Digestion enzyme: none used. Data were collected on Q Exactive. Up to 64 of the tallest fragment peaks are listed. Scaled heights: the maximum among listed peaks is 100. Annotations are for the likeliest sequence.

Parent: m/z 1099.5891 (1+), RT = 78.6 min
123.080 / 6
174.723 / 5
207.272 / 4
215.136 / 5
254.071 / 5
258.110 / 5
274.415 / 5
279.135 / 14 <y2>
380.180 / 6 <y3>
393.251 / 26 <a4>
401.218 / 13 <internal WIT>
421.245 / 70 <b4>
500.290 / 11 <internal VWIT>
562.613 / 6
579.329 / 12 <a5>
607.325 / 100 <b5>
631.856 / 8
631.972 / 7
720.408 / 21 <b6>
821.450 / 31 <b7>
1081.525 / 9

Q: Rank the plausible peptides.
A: [-17.0265]-QPIVWITPY
Chance of being right: 99%

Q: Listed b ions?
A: b4, b5, b6 and b7.

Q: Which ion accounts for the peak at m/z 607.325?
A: That peak, m/z 607.325, is b5: the first 5 residues (QPIVW), charge 1+.

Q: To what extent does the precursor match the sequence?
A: From the calculated m/z, 1099.5823, an error of +6.2 ppm follows.